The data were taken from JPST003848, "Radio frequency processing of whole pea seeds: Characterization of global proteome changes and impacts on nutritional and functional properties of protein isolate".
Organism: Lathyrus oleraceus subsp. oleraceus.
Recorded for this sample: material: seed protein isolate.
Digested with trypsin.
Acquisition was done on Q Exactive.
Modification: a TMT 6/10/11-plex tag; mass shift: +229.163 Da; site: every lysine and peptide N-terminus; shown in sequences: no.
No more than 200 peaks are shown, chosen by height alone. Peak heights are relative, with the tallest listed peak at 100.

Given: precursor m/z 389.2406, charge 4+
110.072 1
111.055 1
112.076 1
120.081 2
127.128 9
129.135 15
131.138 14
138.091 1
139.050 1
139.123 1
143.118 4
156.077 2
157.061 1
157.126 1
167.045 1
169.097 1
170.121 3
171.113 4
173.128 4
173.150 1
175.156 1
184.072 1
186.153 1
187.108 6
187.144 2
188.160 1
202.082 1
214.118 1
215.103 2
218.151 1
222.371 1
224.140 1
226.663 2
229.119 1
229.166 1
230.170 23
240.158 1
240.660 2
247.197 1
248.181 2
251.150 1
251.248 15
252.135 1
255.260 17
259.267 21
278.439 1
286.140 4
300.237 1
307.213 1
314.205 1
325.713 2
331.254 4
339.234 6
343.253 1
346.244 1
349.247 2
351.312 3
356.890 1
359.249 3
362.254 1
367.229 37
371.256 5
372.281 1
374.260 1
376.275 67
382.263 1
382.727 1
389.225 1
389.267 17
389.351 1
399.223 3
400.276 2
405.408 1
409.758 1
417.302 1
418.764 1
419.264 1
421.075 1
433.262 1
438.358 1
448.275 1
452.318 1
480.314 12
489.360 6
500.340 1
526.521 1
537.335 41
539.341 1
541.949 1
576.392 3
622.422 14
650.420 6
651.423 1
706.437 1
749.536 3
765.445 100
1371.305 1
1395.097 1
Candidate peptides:
1. HIGIDVNSIK - 0.99
Mods: only the fixed ones
Error: -0.6 ppm
Share of listed intensity explained: 72%
Backbone bonds with an ion: 8 of 9
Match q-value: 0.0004
Observed mass: 1552.933 Da
Residues the ladder does not order: V6-N7
Identified fragments:
ion	m/z
b5+	765.445
y1+	376.275
b3+	537.335
b1+	367.229
whole tag	230.170
reporter ion	129.135
a4+	622.422
reporter ion	131.138
b2+	480.314
reporter ion	127.128
a1+	339.234
b4+	650.420
y2+	489.360
internal-DV-CO	187.108
internal-IG-CO	143.118
internal-GID	286.140
internal-IG	171.113
y1-NH3+	359.249
y3+	576.392
internal-IGID	399.223
b4++	325.713
b2++	240.660
internal-DV	215.103
a2+	452.318
internal-NS	202.082
internal-NS-H2O	184.072
immonium H	110.072
internal-VN	214.118
internal-ID	229.119
b4+ 13C	651.423